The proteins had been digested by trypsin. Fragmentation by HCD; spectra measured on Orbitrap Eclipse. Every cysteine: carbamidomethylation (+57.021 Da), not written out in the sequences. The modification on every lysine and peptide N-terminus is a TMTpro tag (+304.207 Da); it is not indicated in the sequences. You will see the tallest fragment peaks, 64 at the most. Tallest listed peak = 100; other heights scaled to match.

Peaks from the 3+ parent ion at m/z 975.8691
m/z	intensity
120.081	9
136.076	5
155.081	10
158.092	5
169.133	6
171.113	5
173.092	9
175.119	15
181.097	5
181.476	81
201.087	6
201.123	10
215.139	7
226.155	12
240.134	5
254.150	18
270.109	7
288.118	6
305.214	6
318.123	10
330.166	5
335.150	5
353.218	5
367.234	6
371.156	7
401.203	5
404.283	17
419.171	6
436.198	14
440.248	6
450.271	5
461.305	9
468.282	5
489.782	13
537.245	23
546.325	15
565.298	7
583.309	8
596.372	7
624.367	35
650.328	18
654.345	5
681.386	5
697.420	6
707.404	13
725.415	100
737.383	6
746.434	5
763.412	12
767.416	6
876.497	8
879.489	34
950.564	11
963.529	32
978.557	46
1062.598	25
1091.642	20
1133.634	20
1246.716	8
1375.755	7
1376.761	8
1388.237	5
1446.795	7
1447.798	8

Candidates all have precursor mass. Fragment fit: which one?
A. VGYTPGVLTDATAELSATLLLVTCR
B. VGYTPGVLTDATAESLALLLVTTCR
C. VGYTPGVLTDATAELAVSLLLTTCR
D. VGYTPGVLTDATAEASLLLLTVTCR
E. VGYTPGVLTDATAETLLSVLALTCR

C

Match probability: 99%
Fragment ions:
mz,ion
136.076,Imm-Y
155.081,internal PG
158.092,y1-NH3+
171.113,internal AV
173.092,internal AT
175.119,y1+
201.087,internal AE
201.123,internal SL
215.139,internal LT
254.150,internal PGV
270.109,internal TDA-H2O
288.118,internal TDA
305.214,cleaved tag
318.123,y2-NH3+
330.166,internal LTD
335.150,y2+
367.234,internal PGVL
401.203,internal LTDA
404.283,b1+
419.171,y3-NH3+
436.198,y3+
461.305,b2+
468.282,internal PGVLT
537.245,y4+
583.309,internal PGVLTD
596.372,a3+
624.367,b3+
650.328,y5+
697.420,a4+
707.404,b4-H2O+
725.415,b4+
763.412,y6+
876.497,y7+
879.489,b6+
950.564,a7+
963.529,y8+
978.557,b7+
1062.598,y9+
1091.642,b8+
1133.634,y10+
1246.716,y11+
1375.755,y12+
1376.761,y12+ isotope
1446.795,y13+
1447.798,y13+ isotope